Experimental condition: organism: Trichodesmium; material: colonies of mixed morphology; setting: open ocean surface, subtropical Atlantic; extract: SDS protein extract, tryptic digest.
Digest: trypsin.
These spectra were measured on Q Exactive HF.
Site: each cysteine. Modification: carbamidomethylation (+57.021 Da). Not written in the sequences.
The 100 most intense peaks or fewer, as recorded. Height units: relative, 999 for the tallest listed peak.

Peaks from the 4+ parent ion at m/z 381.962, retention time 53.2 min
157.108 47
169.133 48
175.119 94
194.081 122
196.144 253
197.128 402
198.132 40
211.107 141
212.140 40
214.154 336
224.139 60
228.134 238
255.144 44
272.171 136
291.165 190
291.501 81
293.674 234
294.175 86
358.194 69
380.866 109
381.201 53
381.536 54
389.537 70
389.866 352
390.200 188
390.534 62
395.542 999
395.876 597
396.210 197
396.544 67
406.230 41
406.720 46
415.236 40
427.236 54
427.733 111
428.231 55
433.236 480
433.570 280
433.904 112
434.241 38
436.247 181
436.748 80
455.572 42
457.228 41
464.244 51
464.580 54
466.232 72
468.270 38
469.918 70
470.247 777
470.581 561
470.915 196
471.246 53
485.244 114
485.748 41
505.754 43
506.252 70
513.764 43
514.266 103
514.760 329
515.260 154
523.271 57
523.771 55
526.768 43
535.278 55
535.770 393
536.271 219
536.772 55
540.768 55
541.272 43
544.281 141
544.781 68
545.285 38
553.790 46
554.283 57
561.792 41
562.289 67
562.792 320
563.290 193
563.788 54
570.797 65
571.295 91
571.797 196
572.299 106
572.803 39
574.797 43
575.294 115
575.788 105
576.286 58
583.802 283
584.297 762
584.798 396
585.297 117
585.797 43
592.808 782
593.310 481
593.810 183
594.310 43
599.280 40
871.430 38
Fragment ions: y1 (175.119); y2 (272.171); y5++ (293.674); y6++ (358.194); y7++ (436.247); y7+++ (291.165); y9++ (544.281); y10++ (592.808); y10+++ (395.542); y11+++ (433.236); b2 (228.134); b8++ (470.247); y1-H2O (157.108); y2-NH3 (255.144); y4-NH3 (468.270); y7-H2O++ (427.236); y7-NH3++ (427.733); y8-NH3++ (485.244); y9-H2O++ (535.278); y9-NH3++ (535.770); y10-H2O++ (583.802); y10-NH3++ (584.297); b2-NH3 (211.107); b10-NH3++ (540.768); internal PTDRE (599.280); y7+++ isotope (291.501); y5++ isotope (294.175); y10+++ isotope (395.876); y10+++ 2nd isotope (396.210); y10+++ 3rd isotope (396.544); y7-NH3++ isotope (428.231); y11+++ isotope (433.570); y11+++ 2nd isotope (433.904); y11+++ 3rd isotope (434.241); y7++ isotope (436.748); y8-NH3++ isotope (485.748); y9-NH3++ isotope (536.271); y9-NH3++ 2nd isotope (536.772); b10-NH3++ isotope (541.272); y9++ isotope (544.781); y9++ 2nd isotope (545.285); y10-NH3++ isotope (584.798); y10-NH3++ 2nd isotope (585.297); y10-NH3++ 3rd isotope (585.797); y10++ isotope (593.310); y10++ 2nd isotope (593.810); y10++ 3rd isotope (594.310)
Peptide call: VQLPTDRETGRPR, very strong, 99%
Modified residues: none
Elemental formula: C63H109N23O21
Calculated monoisotopic mass: 1523.8168 Da
Share of listed intensity explained: 62%
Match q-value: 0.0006
Observed mass: 1523.819 Da
Stretches of unproven order: V1-Q2, T5-D6, T9-R11